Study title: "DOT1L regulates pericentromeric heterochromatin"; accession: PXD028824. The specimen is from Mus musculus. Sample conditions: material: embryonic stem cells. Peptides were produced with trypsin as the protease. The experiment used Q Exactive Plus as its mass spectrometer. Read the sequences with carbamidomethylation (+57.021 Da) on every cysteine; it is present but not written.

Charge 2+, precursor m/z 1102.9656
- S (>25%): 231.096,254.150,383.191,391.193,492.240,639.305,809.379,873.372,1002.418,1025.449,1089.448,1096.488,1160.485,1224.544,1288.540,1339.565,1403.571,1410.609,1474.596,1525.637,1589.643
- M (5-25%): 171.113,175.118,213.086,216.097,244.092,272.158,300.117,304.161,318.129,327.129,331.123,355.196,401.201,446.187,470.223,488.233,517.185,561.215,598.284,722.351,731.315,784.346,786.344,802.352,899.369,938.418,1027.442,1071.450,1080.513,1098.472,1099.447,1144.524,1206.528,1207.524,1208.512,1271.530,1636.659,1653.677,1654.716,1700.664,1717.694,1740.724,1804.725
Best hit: GLTESQDADQASESM(ox)FTSER (confident)
Elemental formula: C87H137N25O40S | Precursor error: -0.4 ppm | Intensity explained: 92% | Backbone bonds with an ion: 18 of 19 | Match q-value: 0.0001 | Protein match: 18S rRNA (guanine-N(7))-methyltransferase (Bud23, Q9CY21) | Organism: Mus musculus | Order not fixed by the main ion series: G1-L2
Interpreted peaks:
* 171.113 = b2
* 175.118 = y1
* 213.086 = int(TE-H2O)
* 216.097 = int(SQ)
* 231.096 = int(TE)
* 244.092 = int(QD)
* 254.150 = b3-H2O
* 272.158 = b3
* 300.117 = int(TES-H2O)
* 304.161 = y2
* 318.129 = int(TES)
* 331.123 = int(SQD)
* 383.191 = b4-H2O
* 391.193 = y3
* 401.201 = b4
* 446.187 = int(TESQ)
* 470.223 = b5-H2O
* 488.233 = b5
* 492.240 = y4
* 598.284 = b6-H2O
* 639.305 = y5
* 731.315 = b7
* 784.346 = b8-H2O
* 786.344 = y6
* 802.352 = b8
* 809.379 = y7-CH4SO
* 873.372 = y7
* 899.369 = b9-H2O
* 938.418 = y8-CH4SO
* 1002.418 = y8
* 1025.449 = y9-CH4SO
* 1027.442 = b10-H2O
* 1071.450 = y9-H2O
* 1089.448 = y9
* 1096.488 = y10-CH4SO
* 1098.472 = b11-H2O
* 1099.447 = b11-NH3
* 1160.485 = y10
* 1224.544 = y11-CH4SO
* 1271.530 = y11-NH3
* 1288.540 = y11
* 1339.565 = y12-CH4SO
* 1403.571 = y12
* 1410.609 = y13-CH4SO
* 1474.596 = y13
* 1525.637 = y14-CH4SO
* 1589.643 = y14
* 1700.664 = y15-NH3
* 1717.694 = y15
* 1740.724 = y16-CH4SO
* 1804.725 = y16